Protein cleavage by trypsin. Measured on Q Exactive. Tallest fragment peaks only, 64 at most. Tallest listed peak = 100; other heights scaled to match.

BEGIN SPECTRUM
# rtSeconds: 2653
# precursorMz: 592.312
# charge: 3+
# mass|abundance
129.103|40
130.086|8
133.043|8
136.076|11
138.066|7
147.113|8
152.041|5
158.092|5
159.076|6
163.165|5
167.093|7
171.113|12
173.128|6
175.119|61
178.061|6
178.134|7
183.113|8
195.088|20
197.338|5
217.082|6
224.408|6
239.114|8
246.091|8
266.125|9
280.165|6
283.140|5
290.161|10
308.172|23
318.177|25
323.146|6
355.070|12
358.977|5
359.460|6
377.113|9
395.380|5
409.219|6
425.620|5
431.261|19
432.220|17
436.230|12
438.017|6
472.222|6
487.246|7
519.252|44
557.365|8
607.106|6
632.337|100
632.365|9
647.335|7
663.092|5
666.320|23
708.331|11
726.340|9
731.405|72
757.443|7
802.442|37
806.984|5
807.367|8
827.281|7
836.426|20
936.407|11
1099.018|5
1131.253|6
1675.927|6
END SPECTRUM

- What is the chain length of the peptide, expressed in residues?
  17 residues in total.

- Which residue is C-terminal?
  Arginine [R].

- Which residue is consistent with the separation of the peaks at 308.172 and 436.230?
  Delta = 128.058; match: glutamine (Q) (residue mass 128.059).

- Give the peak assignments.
  158.092  y1-NH3
159.076  internal SA
167.093  internal GH-CO
171.113  b2
175.119  y1
195.088  internal GH
217.082  internal TD
266.125  internal HQ
290.161  b3-H2O
308.172  b3
323.146  internal GHQ
432.220  y4
436.230  b4
487.246  b9²⁺
519.252  y5
632.337  y6
731.405  y7
802.442  y8
836.426  b8

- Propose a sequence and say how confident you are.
  #1 LGHQLATDHAVLSAADR | confident, 99%